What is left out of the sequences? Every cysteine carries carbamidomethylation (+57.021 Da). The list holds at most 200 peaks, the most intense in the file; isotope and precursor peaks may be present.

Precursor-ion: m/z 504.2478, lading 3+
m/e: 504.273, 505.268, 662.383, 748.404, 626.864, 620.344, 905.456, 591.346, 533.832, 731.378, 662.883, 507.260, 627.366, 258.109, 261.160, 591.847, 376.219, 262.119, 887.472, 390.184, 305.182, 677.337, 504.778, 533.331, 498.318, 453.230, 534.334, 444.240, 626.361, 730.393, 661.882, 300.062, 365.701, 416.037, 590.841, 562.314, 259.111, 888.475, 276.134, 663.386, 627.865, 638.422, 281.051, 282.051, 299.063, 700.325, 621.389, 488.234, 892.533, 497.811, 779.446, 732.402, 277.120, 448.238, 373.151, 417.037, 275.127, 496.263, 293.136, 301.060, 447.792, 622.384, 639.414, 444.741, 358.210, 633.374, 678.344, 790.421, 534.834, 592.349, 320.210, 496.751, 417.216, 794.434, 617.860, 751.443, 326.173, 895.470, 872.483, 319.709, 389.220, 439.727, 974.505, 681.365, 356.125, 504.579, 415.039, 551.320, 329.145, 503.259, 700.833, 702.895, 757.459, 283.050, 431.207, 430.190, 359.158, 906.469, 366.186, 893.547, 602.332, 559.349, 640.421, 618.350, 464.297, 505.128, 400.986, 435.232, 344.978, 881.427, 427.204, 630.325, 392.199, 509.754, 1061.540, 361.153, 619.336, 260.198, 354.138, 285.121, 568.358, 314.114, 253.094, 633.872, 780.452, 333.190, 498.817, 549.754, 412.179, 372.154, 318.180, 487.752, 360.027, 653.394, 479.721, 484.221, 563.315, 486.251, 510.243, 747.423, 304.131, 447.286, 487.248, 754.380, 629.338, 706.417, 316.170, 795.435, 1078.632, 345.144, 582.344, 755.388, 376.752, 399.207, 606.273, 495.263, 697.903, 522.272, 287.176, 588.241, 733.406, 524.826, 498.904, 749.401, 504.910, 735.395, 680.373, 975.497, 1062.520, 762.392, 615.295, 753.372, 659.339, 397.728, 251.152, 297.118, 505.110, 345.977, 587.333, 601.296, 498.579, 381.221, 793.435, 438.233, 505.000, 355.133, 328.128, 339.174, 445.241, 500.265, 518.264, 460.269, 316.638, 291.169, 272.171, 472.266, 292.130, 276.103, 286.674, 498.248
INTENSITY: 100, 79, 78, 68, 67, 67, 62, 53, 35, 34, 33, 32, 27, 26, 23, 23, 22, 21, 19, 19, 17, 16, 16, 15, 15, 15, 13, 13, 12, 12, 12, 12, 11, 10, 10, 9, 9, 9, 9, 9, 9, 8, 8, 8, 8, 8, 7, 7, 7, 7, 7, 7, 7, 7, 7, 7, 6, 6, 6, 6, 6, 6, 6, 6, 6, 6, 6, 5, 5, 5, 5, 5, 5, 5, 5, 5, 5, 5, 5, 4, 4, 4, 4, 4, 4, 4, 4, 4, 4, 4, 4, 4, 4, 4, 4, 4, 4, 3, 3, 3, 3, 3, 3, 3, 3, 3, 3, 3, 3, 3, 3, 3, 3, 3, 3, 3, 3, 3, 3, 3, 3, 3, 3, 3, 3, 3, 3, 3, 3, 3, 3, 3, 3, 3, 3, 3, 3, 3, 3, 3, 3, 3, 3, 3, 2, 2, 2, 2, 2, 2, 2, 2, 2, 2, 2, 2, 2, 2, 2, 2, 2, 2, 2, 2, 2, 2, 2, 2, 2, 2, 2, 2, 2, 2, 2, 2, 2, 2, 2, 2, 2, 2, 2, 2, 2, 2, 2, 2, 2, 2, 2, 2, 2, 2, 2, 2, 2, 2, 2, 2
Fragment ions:
y2-H2O+: 275.127
b3+: 292.130
y2+: 293.136
y6++: 339.174
b4-H2O+: 361.153
y8-H2O++: 435.232
y8++: 444.240
y8++ iso1: 444.741
y8++ iso2: 445.241
y9++: 487.752
parent-H2O+++: 498.248
parent-H2O+++ iso1: 498.579
y10-H2O++: 522.272
y5+: 562.314
y5+ iso1: 563.315
y12-H2O++: 601.296
y6+: 677.337
y6+ iso1: 678.344
y7+: 790.421
y8+: 887.472
y8+ iso1: 888.475
y9+: 974.505
y10+: 1061.540
Putative peptide: AYGSASSPIDGLVHH (prob. 0.90)
Mods: none | Molecular formula: C66H99N19O22 | Monoisotopic mass: 1509.7212 Da | Intensity explained: 7% | Bonds covered: 8 of 14 | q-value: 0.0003 | Protein match: Thiazole synthase (thiG, Q1D7A6) | Taxon: Myxococcus xanthus | Neutral mass: 1509.722 Da | Order taken from the database: A1-G3, S4-A5, G11-V13

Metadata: Sample organism: Myxococcus xanthus DK 1622. The sample: strain: DK1622 background; material: cells. Proteolytic enzyme: trypsin. The fragmentation method was HCD, and the measurements were made on Orbitrap Exploris 480.